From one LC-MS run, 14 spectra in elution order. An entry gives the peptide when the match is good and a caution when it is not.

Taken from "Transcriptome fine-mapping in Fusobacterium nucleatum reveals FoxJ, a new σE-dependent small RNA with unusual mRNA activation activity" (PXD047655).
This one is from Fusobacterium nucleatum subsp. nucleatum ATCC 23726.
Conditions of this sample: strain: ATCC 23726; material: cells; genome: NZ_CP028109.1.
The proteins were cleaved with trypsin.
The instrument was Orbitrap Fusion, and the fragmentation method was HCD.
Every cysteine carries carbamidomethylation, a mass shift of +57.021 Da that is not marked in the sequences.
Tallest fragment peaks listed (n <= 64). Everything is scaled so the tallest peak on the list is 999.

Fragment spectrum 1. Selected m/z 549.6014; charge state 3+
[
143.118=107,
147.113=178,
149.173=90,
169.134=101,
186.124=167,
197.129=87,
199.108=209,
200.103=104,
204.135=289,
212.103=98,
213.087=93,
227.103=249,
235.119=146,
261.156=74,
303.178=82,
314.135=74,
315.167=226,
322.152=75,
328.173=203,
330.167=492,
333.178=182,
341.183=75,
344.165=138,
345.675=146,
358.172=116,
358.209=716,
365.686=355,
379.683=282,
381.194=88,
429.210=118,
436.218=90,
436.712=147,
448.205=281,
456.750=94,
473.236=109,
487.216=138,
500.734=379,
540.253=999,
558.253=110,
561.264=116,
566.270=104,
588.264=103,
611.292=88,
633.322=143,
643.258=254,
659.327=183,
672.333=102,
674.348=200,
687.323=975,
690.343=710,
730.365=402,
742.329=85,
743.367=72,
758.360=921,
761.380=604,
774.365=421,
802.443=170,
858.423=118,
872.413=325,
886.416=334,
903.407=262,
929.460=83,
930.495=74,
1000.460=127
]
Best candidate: GGGRPDFAQAGGKDEGK (99%)
Monoisotopic mass: 1645.7808 Da
Cleavages seen: 11 of 16
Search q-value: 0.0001
Protein: Alanine--tRNA ligase (alaS, Q8RFJ8)
Protein's organism: Fusobacterium nucleatum
Neutral mass: 1645.782 Da
Fragment assignments: 147.113 -> y1; 204.135 -> y2; 333.178 -> y3; 448.205 -> y4; 633.322 -> y6; 690.343 -> y7; 345.675 -> y7++; 761.380 -> y8; 381.194 -> y8++; 328.173 -> b4; 540.253 -> b6; 687.323 -> b7; 344.165 -> b7++; 758.360 -> b8; 379.683 -> b8++; 886.416 -> b9; 186.124 -> y2-H2O; 315.167 -> y3-H2O; 672.333 -> y7-H2O; 743.367 -> y8-H2O; 872.413 -> y9-NH3; 436.218 -> y9-H2O++; 436.712 -> y9-NH3++; 742.329 -> b16-NH3++; 659.327 -> a7; 730.365 -> a8; 858.423 -> a9; 200.103 -> internal AQ; 213.087 -> internal PD; 358.172 -> internal GGKD
Likely co-fragmented peptide: VPESVDDPNK/2 at m/z 550.27, with 197.129 -> b2; 261.156 -> y2; 358.209 -> y3; 473.236 -> y4; 588.264 -> y5; 774.365 -> y7; 903.407 -> y8; 1000.460 -> y9

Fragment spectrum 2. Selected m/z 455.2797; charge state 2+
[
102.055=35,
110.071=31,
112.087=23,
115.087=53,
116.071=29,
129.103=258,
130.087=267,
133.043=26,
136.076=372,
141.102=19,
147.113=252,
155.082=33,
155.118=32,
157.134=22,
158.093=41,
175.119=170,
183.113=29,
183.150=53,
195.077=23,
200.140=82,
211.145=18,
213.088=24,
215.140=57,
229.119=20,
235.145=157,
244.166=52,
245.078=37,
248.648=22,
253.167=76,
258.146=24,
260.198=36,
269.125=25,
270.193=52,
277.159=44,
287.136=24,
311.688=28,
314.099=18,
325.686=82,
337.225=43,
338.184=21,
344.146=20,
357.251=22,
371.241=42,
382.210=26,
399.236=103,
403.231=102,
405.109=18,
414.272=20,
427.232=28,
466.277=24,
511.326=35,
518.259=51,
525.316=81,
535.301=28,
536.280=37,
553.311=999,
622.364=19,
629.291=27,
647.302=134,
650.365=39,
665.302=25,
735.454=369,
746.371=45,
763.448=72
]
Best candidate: LREPGPIK (99%)
Monoisotopic mass: 908.5444 Da
Cleavages seen: 6 of 7
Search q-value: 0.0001
Protein: PTS system, glucose subfamily, IIA component (ptbA, D5REF6)
Protein's organism: Fusobacterium nucleatum
Neutral mass: 908.545 Da
Fragment assignments: 147.113 -> y1; 260.198 -> y2; 357.251 -> y3; 414.272 -> y4; 511.326 -> y5; 270.193 -> b2; 399.236 -> b3; 248.648 -> b4++; 553.311 -> b5; 277.159 -> b5++; 650.365 -> b6; 325.686 -> b6++; 763.448 -> b7; 129.103 -> y1-H2O; 130.087 -> y1-NH3; 622.364 -> y6-H2O; 253.167 -> b2-NH3; 382.210 -> b3-NH3; 535.301 -> b5-H2O; 536.280 -> b5-NH3; 371.241 -> a3; 525.316 -> a5; 735.454 -> a7; 155.082 -> internal PG; 183.150 -> internal PI-CO; 211.145 -> internal PI; 102.055 -> E immonium; 112.087 -> R-NH3 immonium

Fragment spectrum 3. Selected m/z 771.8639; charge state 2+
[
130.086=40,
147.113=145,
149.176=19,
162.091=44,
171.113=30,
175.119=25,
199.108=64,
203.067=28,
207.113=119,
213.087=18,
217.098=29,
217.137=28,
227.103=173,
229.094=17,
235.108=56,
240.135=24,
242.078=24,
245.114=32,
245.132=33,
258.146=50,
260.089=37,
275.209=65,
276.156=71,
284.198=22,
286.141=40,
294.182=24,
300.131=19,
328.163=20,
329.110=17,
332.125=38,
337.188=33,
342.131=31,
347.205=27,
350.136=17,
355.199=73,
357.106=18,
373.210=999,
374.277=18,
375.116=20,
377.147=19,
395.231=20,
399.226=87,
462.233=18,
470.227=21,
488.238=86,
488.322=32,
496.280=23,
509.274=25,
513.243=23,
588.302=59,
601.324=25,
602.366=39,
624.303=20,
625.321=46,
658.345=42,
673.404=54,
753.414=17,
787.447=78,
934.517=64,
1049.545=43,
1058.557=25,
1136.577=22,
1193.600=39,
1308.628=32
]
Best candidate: FSDGSDFNANNVKK (99%)
Monoisotopic mass: 1541.7110 Da
Cleavages seen: 12 of 13
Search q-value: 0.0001
Protein: Nickel ABC transporter, periplasmic nickel-binding protein (nikA, D5RAX1)
Protein's organism: Fusobacterium nucleatum
Neutral mass: 1541.713 Da
Fragment assignments: 147.113 -> y1; 275.209 -> y2; 374.277 -> y3; 488.322 -> y4; 602.366 -> y5; 673.404 -> y6; 787.447 -> y7; 934.517 -> y8; 1049.545 -> y9; 1136.577 -> y10; 1193.600 -> y11; 1308.628 -> y12; 235.108 -> b2; 350.136 -> b3; 130.086 -> y1-NH3; 588.302 -> y11-H2O++; 217.098 -> b2-H2O; 332.125 -> b3-H2O; 207.113 -> a2; 242.078 -> internal SDG-H2O; 260.089 -> internal SDG; 300.131 -> internal NAN; 328.163 -> internal NNV; 375.116 -> internal DGSD; 377.147 -> internal DFN

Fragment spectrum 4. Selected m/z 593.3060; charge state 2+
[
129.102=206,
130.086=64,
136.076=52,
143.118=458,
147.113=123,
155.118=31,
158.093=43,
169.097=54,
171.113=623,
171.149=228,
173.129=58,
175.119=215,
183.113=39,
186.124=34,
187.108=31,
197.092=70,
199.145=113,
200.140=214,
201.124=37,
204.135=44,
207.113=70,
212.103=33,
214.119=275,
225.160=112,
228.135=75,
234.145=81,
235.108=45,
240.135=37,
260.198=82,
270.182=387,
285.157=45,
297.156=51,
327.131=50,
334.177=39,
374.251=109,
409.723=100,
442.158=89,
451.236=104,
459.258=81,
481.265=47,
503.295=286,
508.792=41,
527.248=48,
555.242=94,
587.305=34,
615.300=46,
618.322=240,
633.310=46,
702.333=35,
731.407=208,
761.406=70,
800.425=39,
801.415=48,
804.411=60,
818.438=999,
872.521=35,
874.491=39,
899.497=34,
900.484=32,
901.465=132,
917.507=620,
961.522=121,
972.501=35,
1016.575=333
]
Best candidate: VNAPNDDLISK (90%)
Monoisotopic mass: 1184.6037 Da
Cleavages seen: 5 of 10
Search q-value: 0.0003
Protein: Uncharacterized protein (HMPREF0397_0245, D5RAL0)
Protein's organism: Fusobacterium nucleatum
Neutral mass: 1184.597 Da
Fragment assignments: 147.113 -> y1; 234.145 -> y2; 804.411 -> y7; 901.465 -> y8; 451.236 -> y8++; 972.501 -> y9; 214.119 -> b2; 285.157 -> b3; 129.102 -> y1-H2O; 130.086 -> y1-NH3; 197.092 -> b2-NH3; 186.124 -> a2
Likely co-fragmented peptide: AVVVSLDEAKR/2 at m/z 593.84, with 171.113 -> b2; 175.119 -> y1; 270.182 -> b3; 374.251 -> y3; 503.295 -> y4; 618.322 -> y5; 731.407 -> y6; 818.438 -> y7; 917.507 -> y8; 1016.575 -> y9

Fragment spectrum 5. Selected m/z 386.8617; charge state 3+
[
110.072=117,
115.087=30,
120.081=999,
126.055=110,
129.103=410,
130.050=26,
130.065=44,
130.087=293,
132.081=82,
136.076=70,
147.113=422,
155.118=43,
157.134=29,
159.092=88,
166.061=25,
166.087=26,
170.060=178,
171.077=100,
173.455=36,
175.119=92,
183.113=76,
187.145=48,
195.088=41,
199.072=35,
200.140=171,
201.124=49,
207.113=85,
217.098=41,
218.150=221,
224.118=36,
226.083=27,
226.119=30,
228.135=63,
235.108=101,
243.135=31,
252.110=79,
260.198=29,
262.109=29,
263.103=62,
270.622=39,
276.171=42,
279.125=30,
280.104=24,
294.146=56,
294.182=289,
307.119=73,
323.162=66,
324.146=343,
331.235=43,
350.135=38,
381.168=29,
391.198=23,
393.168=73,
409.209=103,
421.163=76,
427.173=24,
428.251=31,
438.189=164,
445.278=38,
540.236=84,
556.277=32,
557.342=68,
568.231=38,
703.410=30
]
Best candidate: WHNFENIAK (99%)
Monoisotopic mass: 1157.5618 Da
Cleavages seen: 6 of 8
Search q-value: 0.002
Protein: uroporphyrinogen-III C-methyltransferase (cobA, D5RAQ2)
Protein's organism: Fusobacterium nucleatum
Neutral mass: 1157.563 Da
Fragment assignments: 147.113 -> y1; 218.150 -> y2; 331.235 -> y3; 445.278 -> y4; 324.146 -> b2; 438.189 -> b3; 129.103 -> y1-H2O; 130.087 -> y1-NH3; 200.140 -> y2-H2O; 201.124 -> y2-NH3; 428.251 -> y4-NH3; 421.163 -> b3-NH3; 568.231 -> b4-NH3; 228.135 -> internal NI; 252.110 -> internal HN; 110.072 -> H immonium; 120.081 -> F immonium; 159.092 -> W immonium

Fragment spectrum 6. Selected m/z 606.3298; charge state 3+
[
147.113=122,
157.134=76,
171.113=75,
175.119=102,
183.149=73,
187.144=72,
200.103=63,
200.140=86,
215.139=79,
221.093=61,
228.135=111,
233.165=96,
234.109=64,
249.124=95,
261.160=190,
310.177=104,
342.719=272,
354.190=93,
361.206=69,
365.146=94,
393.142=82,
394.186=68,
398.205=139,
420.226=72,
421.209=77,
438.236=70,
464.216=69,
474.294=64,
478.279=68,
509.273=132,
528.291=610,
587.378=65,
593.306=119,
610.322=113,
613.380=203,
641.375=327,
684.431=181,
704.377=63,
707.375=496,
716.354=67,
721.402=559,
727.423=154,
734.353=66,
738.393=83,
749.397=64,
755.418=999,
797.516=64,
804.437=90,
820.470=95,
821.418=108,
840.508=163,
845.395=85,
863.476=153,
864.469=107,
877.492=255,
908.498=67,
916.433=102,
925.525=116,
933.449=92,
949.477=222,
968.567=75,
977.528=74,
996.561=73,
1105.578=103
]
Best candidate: RLSGNLNIGANPTAQYK (99%)
Monoisotopic mass: 1815.9591 Da
Cleavages seen: 12 of 16
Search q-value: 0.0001
Protein: Outer membrane protein transport protein, Ompp1/FadL/TodX family (HMPREF0397_0080, D5RA45)
Protein's organism: Fusobacterium nucleatum
Neutral mass: 1815.968 Da
Fragment assignments: 147.113 -> y1; 310.177 -> y2; 438.236 -> y3; 509.273 -> y4; 610.322 -> y5; 707.375 -> y6; 354.190 -> y6++; 821.418 -> y7; 949.477 -> y9; 528.291 -> b5; 641.375 -> b6; 755.418 -> b7; 925.525 -> b9; 996.561 -> b10; 420.226 -> y3-H2O; 421.209 -> y3-NH3; 738.393 -> b7-NH3; 908.498 -> b9-NH3; 613.380 -> a6; 727.423 -> a7; 968.567 -> a10; 171.113 -> internal IG; 200.103 -> internal AQ; 200.140 -> internal NL-CO; 228.135 -> internal NL; 398.205 -> internal PTAQ; 464.216 -> internal TAQY

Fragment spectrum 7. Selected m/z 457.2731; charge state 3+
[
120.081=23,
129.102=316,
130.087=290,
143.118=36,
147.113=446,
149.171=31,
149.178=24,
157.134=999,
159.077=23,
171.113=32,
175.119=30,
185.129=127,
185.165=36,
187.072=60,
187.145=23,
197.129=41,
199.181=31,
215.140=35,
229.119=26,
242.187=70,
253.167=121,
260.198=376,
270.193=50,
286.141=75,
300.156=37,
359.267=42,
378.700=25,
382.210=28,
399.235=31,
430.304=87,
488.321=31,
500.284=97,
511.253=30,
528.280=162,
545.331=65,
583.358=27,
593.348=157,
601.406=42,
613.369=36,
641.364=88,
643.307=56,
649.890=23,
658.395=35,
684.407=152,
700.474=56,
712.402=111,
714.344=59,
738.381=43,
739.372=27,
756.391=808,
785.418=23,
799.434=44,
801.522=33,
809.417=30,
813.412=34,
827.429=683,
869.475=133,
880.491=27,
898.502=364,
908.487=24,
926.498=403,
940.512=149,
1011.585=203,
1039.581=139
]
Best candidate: AILREELDAVLK (99%)
Monoisotopic mass: 1368.7977 Da
Cleavages seen: 9 of 11
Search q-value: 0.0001
Protein: RNA polymerase sigma factor SigA (rpoD, D5RBS4)
Protein's organism: Fusobacterium nucleatum
Neutral mass: 1368.797 Da
Fragment assignments: 147.113 -> y1; 260.198 -> y2; 359.267 -> y3; 430.304 -> y4; 545.331 -> y5; 593.348 -> y10++; 649.890 -> y11++; 185.129 -> b2; 583.358 -> b5; 712.402 -> b6; 940.512 -> b8; 129.102 -> y1-H2O; 130.087 -> y1-NH3; 242.187 -> y2-H2O; 157.134 -> a2; 684.407 -> a6; 143.118 -> internal AV-CO; 159.077 -> internal DA-CO; 171.113 -> internal AV; 187.072 -> internal DA; 229.119 -> internal LD; 270.193 -> internal LR; 286.141 -> internal DAV; 300.156 -> internal LDA; 399.235 -> internal LRE; 528.280 -> internal LREE

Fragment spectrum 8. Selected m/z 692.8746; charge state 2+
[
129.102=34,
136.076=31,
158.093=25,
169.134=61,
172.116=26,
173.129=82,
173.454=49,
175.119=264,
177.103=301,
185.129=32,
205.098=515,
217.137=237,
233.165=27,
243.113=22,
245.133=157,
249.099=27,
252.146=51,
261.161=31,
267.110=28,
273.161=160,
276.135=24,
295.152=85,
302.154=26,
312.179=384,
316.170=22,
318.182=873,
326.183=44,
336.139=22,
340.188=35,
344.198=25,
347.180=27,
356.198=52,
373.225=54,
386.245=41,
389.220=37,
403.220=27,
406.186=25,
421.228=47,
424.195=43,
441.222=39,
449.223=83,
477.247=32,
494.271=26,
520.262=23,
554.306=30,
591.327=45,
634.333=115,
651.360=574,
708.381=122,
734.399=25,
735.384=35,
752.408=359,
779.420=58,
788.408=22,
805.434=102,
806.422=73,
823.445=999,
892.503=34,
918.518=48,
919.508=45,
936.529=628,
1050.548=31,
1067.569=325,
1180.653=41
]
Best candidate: GFLMIATPLEHR (99%)
Monoisotopic mass: 1383.7333 Da
Cleavages seen: 10 of 11
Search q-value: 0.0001
Protein: UDP-N-acetylmuramoylalanine--D-glutamate ligase (murD, D5RBB3)
Protein's organism: Fusobacterium nucleatum
Neutral mass: 1383.735 Da
Fragment assignments: 175.119 -> y1; 312.179 -> y2; 441.222 -> y3; 554.306 -> y4; 651.360 -> y5; 752.408 -> y6; 823.445 -> y7; 936.529 -> y8; 1067.569 -> y9; 1180.653 -> y10; 205.098 -> b2; 318.182 -> b3; 449.223 -> b4; 734.399 -> b7; 158.093 -> y1-NH3; 295.152 -> y2-NH3; 424.195 -> y3-NH3; 634.333 -> y5-NH3; 735.384 -> y6-NH3; 805.434 -> y7-H2O; 806.422 -> y7-NH3; 403.220 -> y7-H2O++; 918.518 -> y8-H2O; 919.508 -> y8-NH3; 1050.548 -> y9-NH3; 177.103 -> a2; 421.228 -> a4; 185.129 -> internal IA; 217.137 -> internal LM-CO; 233.165 -> internal FL-CO; 245.133 -> internal LM; 249.099 -> internal EH-H2O; 261.161 -> internal FL; 267.110 -> internal EH; 316.170 -> internal MIA; 340.188 -> internal PLE; 477.247 -> internal PLEH

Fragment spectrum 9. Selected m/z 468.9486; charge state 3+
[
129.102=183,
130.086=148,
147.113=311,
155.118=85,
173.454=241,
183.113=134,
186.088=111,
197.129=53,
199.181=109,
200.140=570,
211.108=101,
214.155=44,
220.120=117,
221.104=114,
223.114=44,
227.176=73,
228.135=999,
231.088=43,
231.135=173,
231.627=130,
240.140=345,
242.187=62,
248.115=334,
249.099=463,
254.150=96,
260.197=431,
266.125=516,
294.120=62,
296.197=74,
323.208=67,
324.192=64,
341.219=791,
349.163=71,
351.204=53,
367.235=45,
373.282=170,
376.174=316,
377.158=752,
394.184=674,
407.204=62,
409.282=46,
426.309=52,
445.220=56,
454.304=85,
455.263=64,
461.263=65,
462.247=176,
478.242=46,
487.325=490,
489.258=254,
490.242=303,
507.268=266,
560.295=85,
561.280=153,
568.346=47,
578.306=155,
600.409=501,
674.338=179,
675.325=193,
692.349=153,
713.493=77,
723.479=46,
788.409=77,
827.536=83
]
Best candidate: QHQIANIINLLK (99%)
Monoisotopic mass: 1403.8249 Da
Cleavages seen: 10 of 11
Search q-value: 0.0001
Protein: Ribosomal RNA small subunit methyltransferase I (rsmI, D5RD52)
Protein's organism: Fusobacterium nucleatum
Neutral mass: 1403.824 Da
Fragment assignments: 147.113 -> y1; 260.197 -> y2; 373.282 -> y3; 487.325 -> y4; 600.409 -> y5; 713.493 -> y6; 827.536 -> y7; 266.125 -> b2; 394.184 -> b3; 507.268 -> b4; 578.306 -> b5; 692.349 -> b6; 129.102 -> y1-H2O; 130.086 -> y1-NH3; 242.187 -> y2-H2O; 248.115 -> b2-H2O; 249.099 -> b2-NH3; 376.174 -> b3-H2O; 377.158 -> b3-NH3; 489.258 -> b4-H2O; 490.242 -> b4-NH3; 560.295 -> b5-H2O; 561.280 -> b5-NH3; 674.338 -> b6-H2O; 675.325 -> b6-NH3; 788.409 -> b7-NH3; 186.088 -> internal AN; 199.181 -> internal II-CO; 200.140 -> internal NI-CO; 227.176 -> internal II; 228.135 -> internal NI; 341.219 -> internal NII; 454.304 -> internal IINL; 455.263 -> internal NIIN

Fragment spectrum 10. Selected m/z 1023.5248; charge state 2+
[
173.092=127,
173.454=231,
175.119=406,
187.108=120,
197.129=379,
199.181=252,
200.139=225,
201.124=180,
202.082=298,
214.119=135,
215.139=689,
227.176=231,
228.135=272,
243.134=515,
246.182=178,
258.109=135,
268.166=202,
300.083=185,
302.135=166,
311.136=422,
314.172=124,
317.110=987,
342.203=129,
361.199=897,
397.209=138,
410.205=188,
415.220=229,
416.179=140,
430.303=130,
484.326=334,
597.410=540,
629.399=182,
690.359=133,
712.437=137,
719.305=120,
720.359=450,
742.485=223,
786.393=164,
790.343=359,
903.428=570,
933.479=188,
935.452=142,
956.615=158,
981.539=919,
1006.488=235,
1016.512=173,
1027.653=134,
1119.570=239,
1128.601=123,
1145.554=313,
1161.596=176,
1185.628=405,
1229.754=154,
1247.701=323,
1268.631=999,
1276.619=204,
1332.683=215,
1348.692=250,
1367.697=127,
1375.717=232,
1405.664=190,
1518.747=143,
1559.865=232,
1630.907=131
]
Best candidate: ITAELLEDIDKDTIDWR (99%)
Monoisotopic mass: 2045.0317 Da
Cleavages seen: 10 of 16
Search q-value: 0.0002
Protein: DNA gyrase subunit A (gyrA, D5RE79)
Protein's organism: Fusobacterium nucleatum
Neutral mass: 2045.035 Da
Fragment assignments: 175.119 -> y1; 361.199 -> y2; 690.359 -> y5; 933.479 -> y7; 1161.596 -> y9; 1276.619 -> y10; 1405.664 -> y11; 1518.747 -> y12; 215.139 -> b2; 415.220 -> b4; 197.129 -> b2-H2O; 268.166 -> b3-H2O; 397.209 -> b4-H2O; 302.135 -> internal TAE; 314.172 -> internal AEL
Likely co-fragmented peptide: SNDVAGDGTTTATILAQAIVK/2 at m/z 1023.54, with 202.082 -> b2; 246.182 -> y2; 317.110 -> b3; 416.179 -> b4; 430.303 -> y4; 629.399 -> y6; 742.485 -> y7; 956.615 -> y9; 1027.653 -> y10; 1229.754 -> y12; 1559.865 -> y16; 1630.907 -> y17

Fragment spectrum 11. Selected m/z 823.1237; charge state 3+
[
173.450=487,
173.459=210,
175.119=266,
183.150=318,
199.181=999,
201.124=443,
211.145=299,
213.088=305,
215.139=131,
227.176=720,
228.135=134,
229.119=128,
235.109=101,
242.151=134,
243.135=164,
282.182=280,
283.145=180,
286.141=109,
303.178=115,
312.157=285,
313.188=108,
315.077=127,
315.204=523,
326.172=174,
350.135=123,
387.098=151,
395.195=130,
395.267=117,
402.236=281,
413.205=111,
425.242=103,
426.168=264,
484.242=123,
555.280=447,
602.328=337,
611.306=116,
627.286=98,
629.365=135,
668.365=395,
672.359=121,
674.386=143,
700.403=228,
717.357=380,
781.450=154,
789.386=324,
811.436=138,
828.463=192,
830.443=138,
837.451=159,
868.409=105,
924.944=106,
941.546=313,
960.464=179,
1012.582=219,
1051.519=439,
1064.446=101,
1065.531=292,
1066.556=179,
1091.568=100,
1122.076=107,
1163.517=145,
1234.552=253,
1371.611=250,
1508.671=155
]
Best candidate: ILPDVTAAIINGNYALQANLSPAK (90%)
Monoisotopic mass: 2466.3482 Da
Cleavages seen: 9 of 23
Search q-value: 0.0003
Protein: NLPA lipoprotein (metQ, D5RAR6)
Protein's organism: Fusobacterium nucleatum
Neutral mass: 2466.349 Da
Fragment assignments: 315.204 -> y3; 402.236 -> y4; 629.365 -> y6; 700.403 -> y7; 828.463 -> y8; 941.546 -> y9; 1012.582 -> y10; 227.176 -> b2; 781.450 -> b8; 201.124 -> y2-NH3; 811.436 -> y8-NH3; 199.181 -> a2; 312.157 -> internal PDV; 313.188 -> internal ALQ; 326.172 -> internal LPD; 413.205 -> internal PDVT; 425.242 -> internal LPDV; 484.242 -> internal PDVTA; 555.280 -> internal PDVTAA

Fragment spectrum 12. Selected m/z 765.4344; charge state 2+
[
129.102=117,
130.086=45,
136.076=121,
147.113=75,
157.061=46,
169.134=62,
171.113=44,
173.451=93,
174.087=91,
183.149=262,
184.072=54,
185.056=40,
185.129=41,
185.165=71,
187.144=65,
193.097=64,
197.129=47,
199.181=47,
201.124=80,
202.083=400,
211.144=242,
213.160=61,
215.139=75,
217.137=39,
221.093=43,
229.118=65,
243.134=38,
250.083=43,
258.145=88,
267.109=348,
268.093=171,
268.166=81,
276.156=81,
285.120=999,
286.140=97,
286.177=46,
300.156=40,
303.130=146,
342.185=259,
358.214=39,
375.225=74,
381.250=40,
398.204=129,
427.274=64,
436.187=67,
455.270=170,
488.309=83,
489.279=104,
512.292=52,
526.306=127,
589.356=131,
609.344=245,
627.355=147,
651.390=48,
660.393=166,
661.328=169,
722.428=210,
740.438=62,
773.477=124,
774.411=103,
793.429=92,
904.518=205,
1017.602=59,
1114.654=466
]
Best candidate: NSTLPIMIATLVEK (99%)
Monoisotopic mass: 1528.8535 Da
Cleavages seen: 12 of 13
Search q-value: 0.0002
Protein: UDP-N-acetylglucosamine 1-carboxyvinyltransferase (murA, Q8RIQ1)
Protein's organism: Fusobacterium nucleatum
Neutral mass: 1528.854 Da
Fragment assignments: 147.113 -> y1; 276.156 -> y2; 375.225 -> y3; 488.309 -> y4; 589.356 -> y5; 660.393 -> y6; 773.477 -> y7; 904.518 -> y8; 1017.602 -> y9; 1114.654 -> y10; 202.083 -> b2; 303.130 -> b3; 129.102 -> y1-H2O; 130.086 -> y1-NH3; 258.145 -> y2-H2O; 184.072 -> b2-H2O; 185.056 -> b2-NH3; 285.120 -> b3-H2O; 398.204 -> b4-H2O; 174.087 -> a2; 183.149 -> internal LP-CO; 185.129 -> internal IA; 185.165 -> internal LV-CO; 187.144 -> internal TL-CO; 197.129 -> internal TL-H2O; 201.124 -> internal VE-CO; 211.144 -> internal LP; 213.160 -> internal LV; 215.139 -> internal TL; 229.118 -> internal VE; 268.166 -> internal IAT-H2O; 286.177 -> internal IAT; 342.185 -> internal PIM; 358.214 -> internal IMI; 455.270 -> internal LPIM; 526.306 -> internal PIMIA; 627.355 -> internal PIMIAT

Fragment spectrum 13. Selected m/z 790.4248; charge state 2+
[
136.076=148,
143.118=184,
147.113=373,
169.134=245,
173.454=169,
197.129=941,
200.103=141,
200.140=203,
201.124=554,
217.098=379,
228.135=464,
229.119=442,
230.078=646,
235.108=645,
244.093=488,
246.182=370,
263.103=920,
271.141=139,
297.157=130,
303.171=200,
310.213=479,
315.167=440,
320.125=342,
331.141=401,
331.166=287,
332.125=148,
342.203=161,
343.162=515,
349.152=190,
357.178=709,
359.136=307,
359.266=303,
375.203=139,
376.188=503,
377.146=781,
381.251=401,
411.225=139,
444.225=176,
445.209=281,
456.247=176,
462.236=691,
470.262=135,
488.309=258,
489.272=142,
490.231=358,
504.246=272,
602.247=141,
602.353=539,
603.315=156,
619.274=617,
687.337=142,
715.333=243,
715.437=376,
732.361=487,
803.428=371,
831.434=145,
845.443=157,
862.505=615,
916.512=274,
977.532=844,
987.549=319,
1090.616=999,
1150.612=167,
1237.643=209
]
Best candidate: FDGGILDFLNEIVK (99%)
Monoisotopic mass: 1578.8294 Da
Cleavages seen: 12 of 13
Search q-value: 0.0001
Protein: DNA gyrase subunit B (gyrB, D5RE78)
Protein's organism: Fusobacterium nucleatum
Neutral mass: 1578.835 Da
Fragment assignments: 147.113 -> y1; 246.182 -> y2; 359.266 -> y3; 488.309 -> y4; 602.353 -> y5; 715.437 -> y6; 862.505 -> y7; 977.532 -> y8; 489.272 -> y8++; 1090.616 -> y9; 263.103 -> b2; 320.125 -> b3; 377.146 -> b4; 490.231 -> b5; 603.315 -> b6; 359.136 -> b4-H2O; 235.108 -> a2; 349.152 -> a4; 462.236 -> a5; 228.135 -> internal GGI; 230.078 -> internal DGG; 343.162 -> internal DGGI; 357.178 -> internal LNE; 375.203 -> internal FLN; 376.188 -> internal LDF; 456.247 -> internal NEIV; 470.262 -> internal LNEI; 504.246 -> internal FLNE
Likely co-fragmented peptide: DILSYAIAVEELSR/2 at m/z 789.92, with 229.119 -> b2; 342.203 -> b3; 803.428 -> y7; 916.512 -> y8; 987.549 -> y9; 1150.612 -> y10; 1237.643 -> y11

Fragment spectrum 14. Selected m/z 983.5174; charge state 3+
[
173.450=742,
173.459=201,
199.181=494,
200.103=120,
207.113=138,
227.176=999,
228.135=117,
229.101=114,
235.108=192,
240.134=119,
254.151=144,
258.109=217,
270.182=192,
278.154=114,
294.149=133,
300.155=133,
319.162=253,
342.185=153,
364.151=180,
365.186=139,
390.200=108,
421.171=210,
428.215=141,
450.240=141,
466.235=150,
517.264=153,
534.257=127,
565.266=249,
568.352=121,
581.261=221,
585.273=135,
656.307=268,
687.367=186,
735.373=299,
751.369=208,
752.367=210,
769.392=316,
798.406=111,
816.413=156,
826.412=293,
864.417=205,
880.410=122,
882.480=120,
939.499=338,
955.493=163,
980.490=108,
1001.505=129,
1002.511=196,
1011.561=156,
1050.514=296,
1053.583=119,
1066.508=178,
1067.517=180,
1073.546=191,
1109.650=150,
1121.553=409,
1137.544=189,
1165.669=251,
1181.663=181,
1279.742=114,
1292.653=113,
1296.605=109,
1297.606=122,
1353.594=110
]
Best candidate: ILIPM(ox)INEAIGIYAEGIASVEGIDTAMK (60%) / ILIPMINEAIGIYAEGIASVEGIDTAM(ox)K (25%)
Protein: 3-hydroxyacyl-CoA dehydrogenase, NAD binding domain protein (hbd, D5RAC0)
Protein's organism: Fusobacterium nucleatum
Neutral mass: 2947.530 Da
Fragment assignments for the first candidate: 278.154 -> y2; 450.240 -> y4; 565.266 -> y5; 735.373 -> y7; 864.417 -> y8; 1050.514 -> y10; 1121.553 -> y11; 227.176 -> b2; 1011.561 -> b9; 1181.663 -> b11; 199.181 -> a2; 258.109 -> internal AEG; 300.155 -> internal EGI; 364.151 -> internal YAE; 421.171 -> internal YAEG; 428.215 -> internal INEA